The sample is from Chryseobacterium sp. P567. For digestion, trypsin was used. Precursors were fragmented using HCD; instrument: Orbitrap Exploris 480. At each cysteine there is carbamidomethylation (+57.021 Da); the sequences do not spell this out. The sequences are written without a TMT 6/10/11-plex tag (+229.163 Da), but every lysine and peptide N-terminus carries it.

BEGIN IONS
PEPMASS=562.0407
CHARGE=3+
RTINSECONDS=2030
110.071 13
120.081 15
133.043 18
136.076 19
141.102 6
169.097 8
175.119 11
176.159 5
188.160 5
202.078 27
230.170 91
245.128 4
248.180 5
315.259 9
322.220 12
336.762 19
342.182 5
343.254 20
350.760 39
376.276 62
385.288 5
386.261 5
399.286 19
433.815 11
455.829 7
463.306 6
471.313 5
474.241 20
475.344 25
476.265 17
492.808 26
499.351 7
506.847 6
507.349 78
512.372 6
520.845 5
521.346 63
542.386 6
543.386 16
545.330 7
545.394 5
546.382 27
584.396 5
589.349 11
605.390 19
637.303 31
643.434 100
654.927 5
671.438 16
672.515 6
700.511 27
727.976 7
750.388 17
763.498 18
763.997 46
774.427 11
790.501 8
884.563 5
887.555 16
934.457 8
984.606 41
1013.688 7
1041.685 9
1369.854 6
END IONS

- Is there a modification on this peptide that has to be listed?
  Negative.

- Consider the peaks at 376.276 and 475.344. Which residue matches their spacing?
  The gap amounts to 99.068; the matching residue is valine (V) at residue mass 99.068.

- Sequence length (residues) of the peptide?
  9 residues.

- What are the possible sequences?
  LKPPFPAVK
Chance of being right: 0.99
Lower-ranked matches: none in contention

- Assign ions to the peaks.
  - immonium F, 120.081
- int PA-CO, 141.102
- int PA, 169.097
- cleaved tag, 230.170
- int PF, 245.128
- a1, 315.259
- y4^2, 322.220
- int PPF, 342.182
- b1, 343.254
- b2^2, 350.760
- y1, 376.276
- b3^2, 399.286
- y2, 475.344
- y7^2, 492.808
- b5^2, 521.346
- y3, 546.382
- b7^2, 605.390
- y4, 643.434
- b8^2, 654.927
- y8^2, 671.438
- a2, 672.515
- b2, 700.511
- y5, 790.501
- y6, 887.555
- y7, 984.606
- a5, 1013.688
- b5, 1041.685

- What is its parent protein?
  NADH-quinone oxidoreductase subunit F (AOB46_18555, A0A0N0IUK7, Chryseobacterium indologenes), residues 189 to 197; the same sequence is also encoded elsewhere (other genes: 2).

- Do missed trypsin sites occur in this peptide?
  No.

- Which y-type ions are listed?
  y1, y2, y3, y4, y5, y6, y7 and y8.

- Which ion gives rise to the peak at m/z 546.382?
  mz=546.382; ion=y3; description=the last 3 residues (AVK), charge 1+